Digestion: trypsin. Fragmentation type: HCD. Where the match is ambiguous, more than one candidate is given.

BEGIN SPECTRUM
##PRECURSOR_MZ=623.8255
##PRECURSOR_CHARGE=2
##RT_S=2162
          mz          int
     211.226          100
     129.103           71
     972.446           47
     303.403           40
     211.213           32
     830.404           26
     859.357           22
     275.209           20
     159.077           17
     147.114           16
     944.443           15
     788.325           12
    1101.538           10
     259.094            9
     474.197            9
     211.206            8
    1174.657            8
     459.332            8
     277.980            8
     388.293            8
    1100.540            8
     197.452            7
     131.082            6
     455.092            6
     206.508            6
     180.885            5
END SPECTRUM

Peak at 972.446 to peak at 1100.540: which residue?
The gap comes to 128.094. The residue that fits is lysine (K), residue mass 128.095.

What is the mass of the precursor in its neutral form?
A neutral mass of 1245.636 Da follows from (m/z − 1.00728) × 2.

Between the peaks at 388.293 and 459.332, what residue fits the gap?
Spacing 71.039 -> alanine (A), residue mass 71.037.

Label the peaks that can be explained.
y1-H2O 129.103, y1 147.114, y2 275.209, y3 388.293, y4 459.332, b4 474.197, b7 788.325, b8 859.357, a9 944.443, b9 972.446, b10 1100.540, b10 iso1 1101.538

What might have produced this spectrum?
  RSDDNAEALKK (0.99)

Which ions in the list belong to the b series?
b4, b7, b8, b9 and b10.

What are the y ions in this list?
y1, y2, y3 and y4.

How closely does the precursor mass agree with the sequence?
Theoretical m/z = 623.8229, thus error = +4.1 ppm.

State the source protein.
Adenylate kinase 2 (Ak2, Q9U915), residues 178 to 188.